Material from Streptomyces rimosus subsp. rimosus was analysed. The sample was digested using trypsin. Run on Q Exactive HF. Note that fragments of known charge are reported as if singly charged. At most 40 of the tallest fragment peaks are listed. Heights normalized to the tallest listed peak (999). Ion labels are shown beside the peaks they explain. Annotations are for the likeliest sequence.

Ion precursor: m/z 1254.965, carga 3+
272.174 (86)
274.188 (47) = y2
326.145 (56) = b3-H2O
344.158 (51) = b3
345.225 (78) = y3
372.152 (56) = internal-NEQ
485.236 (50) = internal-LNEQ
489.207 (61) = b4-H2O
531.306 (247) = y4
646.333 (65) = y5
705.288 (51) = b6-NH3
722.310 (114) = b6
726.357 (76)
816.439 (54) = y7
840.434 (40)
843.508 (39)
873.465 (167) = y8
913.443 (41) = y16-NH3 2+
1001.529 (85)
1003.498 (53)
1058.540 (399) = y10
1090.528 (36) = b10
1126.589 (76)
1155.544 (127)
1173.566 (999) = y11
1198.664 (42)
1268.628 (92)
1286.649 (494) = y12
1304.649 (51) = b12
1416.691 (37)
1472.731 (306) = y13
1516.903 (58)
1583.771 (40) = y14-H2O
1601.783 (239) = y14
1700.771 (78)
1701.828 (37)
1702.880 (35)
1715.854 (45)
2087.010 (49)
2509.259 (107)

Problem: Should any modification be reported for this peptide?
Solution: Yes, the peptide is modified: deamidation on N23.

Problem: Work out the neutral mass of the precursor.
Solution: 3761.873 Da = 3 × (m/z − 1.00728).

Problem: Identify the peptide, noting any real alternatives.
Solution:
#1 NQTYNTPALSTLFLLNEQLEWIN[Deamidated]GQGGLDWAVR [very strong, 99%]

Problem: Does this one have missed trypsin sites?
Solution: No.

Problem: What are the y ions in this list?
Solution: y2, y3, y4, y5, y7, y8, y10, y11, y12, y13 and y14.